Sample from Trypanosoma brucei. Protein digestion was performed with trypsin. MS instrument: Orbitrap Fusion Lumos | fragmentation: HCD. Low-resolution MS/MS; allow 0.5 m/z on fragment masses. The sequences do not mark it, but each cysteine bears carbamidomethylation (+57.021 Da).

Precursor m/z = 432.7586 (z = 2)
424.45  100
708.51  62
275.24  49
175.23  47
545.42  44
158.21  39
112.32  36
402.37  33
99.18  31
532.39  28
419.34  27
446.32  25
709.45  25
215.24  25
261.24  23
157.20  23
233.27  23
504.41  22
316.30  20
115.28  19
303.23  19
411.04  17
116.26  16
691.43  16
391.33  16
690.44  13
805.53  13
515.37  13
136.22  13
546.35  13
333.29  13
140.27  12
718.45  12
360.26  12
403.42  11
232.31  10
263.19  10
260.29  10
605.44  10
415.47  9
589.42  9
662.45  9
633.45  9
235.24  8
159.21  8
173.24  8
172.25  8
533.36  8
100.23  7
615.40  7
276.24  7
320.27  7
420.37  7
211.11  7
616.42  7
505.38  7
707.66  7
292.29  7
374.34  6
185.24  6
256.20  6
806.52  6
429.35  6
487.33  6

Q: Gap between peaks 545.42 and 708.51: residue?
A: The spacing of 163.09 matches tyrosine (Y), whose residue mass is 163.06.

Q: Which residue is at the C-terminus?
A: The residue is arginine (R).

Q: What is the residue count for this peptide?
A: Length: 7 residues.

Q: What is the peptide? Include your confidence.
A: RYVTAVR
ID confidence: secure

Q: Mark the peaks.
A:
mz,ion
175.23,y1
446.32,y4
545.42,y5
708.51,y6
320.27,b2
419.34,b3
690.44,b6
157.20,y1-H2O
158.21,y1-NH3
256.20,y2-H2O
429.35,y4-NH3
691.43,y6-NH3
303.23,b2-NH3
402.37,b3-NH3
292.29,a2
391.33,a3
662.45,a6
136.22,Y immonium
403.42,b3-NH3 iso1
420.37,b3 iso1
546.35,y5 iso1
709.45,y6 iso1

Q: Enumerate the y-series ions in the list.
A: y1, y4, y5 and y6.

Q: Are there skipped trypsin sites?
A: Cleavage did not occur after R1; the total is 1.

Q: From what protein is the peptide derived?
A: ATP-dependent RNA helicase, putative (Tb11.02.1930, Q385X9), residues 1460 to 1466.

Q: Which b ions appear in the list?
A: b2, b3 and b6.